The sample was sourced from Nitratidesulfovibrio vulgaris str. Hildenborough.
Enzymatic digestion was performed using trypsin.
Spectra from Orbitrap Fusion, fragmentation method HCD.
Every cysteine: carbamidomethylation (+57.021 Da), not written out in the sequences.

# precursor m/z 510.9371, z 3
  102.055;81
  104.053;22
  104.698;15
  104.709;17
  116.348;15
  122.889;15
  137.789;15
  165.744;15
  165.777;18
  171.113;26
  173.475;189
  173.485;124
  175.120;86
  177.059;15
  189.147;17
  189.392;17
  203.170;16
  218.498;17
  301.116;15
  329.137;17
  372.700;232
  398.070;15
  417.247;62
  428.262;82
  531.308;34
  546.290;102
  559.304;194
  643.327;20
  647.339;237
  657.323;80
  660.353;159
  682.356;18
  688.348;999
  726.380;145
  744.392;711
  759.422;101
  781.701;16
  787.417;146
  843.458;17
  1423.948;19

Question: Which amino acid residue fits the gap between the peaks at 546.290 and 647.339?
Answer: Observed 101.049, residue mass 101.048, matched to threonine (T).

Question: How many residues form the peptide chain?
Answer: 13 residues long.

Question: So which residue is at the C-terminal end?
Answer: R, that is, arginine.

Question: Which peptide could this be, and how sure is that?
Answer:
1) RLTGMEVPTELER | 0.99

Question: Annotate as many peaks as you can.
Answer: 175.120 -> y1 | 417.247 -> y3 | 546.290 -> y4 | 647.339 -> y5 | 744.392 -> y6 | 372.700 -> y6++ | 843.458 -> y7 | 428.262 -> b4 | 559.304 -> b5 | 688.348 -> b6 | 787.417 -> b7 | 726.380 -> y6-H2O | 531.308 -> a5 | 660.353 -> a6 | 759.422 -> a7 | 102.055 -> immonium E | 104.053 -> immonium M

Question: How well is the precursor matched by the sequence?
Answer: The deviation from the calculated m/z of 510.9363 is +1.5 ppm.

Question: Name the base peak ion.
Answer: The ion observed at m/z 688.348 is b6. It represents the first 6 residues (RLTGME), charge 1+.